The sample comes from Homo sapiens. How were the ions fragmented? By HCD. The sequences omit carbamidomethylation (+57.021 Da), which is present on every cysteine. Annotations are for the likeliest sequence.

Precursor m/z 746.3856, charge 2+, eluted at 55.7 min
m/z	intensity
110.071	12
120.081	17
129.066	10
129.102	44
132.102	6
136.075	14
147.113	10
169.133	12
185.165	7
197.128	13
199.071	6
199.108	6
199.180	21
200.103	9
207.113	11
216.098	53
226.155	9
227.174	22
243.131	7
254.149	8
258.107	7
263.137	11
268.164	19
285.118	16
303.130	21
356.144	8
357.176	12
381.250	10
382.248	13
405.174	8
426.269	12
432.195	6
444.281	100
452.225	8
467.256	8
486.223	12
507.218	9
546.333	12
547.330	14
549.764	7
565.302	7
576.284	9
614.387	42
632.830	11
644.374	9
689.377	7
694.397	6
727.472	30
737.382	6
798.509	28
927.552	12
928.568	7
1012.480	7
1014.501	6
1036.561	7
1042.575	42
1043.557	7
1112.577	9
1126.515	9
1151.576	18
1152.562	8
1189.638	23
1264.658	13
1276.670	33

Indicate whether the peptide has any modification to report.
Modifications to report: none.

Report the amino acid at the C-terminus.
Lysine, i.e. K.

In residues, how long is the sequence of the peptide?
14 amino acid residues.

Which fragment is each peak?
[(444.281, "y4"), (216.098, "b2"), (129.102, "y1-H2O"), (614.387, "y6"), (1042.575, "y10"), (1276.670, "y12"), (727.472, "y7"), (798.509, "y8"), (1189.638, "y11"), (303.130, "b3"), (268.164, "int GLP"), (120.081, "imm(F)"), (285.118, "b3-H2O"), (426.269, "y4-H2O"), (927.552, "y9"), (147.113, "y1"), (381.250, "int LGLP"), (199.108, "int PT"), (199.071, "b2-NH3"), (737.382, "p-H2O 2+")]

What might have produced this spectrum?
TNSFDEALGLPTVK
How sure: high, 99%

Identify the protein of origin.
Methylmalonyl-CoA mutase, mitochondrial (MMUT, P22033), residues 387 to 400.

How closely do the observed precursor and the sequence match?
Error in ppm: -3.4 (calculated m/z 746.3881).